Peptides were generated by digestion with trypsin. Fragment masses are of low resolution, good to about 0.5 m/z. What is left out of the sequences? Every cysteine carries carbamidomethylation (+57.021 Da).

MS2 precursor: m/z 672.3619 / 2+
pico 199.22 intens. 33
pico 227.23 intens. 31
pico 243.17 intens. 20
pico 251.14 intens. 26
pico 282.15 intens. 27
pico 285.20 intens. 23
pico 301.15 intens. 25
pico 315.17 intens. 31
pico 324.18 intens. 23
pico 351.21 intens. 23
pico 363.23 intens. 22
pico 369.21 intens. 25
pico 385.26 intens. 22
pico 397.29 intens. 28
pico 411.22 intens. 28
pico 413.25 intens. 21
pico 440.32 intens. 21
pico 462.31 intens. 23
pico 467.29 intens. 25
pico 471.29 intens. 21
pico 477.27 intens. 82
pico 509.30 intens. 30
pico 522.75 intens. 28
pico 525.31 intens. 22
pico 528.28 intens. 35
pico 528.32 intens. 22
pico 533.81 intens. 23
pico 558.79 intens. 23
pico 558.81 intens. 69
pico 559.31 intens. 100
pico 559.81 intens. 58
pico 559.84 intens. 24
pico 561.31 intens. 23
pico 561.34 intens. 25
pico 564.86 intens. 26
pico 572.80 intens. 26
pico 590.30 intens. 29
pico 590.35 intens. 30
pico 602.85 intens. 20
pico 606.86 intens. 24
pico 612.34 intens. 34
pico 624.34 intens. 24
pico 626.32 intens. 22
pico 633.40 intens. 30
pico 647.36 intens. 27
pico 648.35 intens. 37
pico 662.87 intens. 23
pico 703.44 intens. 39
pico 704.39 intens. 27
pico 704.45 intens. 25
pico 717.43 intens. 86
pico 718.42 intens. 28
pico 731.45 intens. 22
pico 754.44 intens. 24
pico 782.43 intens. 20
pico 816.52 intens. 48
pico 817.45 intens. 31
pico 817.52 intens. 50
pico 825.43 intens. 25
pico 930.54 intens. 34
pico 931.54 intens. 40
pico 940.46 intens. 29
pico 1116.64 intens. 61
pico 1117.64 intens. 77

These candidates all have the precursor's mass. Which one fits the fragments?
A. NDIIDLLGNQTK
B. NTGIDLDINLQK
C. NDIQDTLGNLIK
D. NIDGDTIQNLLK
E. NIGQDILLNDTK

Which one? E, NIGQDILLNDTK.

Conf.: 99%
Identified fragments:
b3 285.20
y3 363.23
a4 385.26
b4 413.25
y4 477.27
b5 528.28
y10²⁺ 558.81
y5 590.35
b6-NH3 624.34
y6 703.44
b7 754.44
y7 816.52
y7 isotope 817.45
y8 931.54
y10 1116.64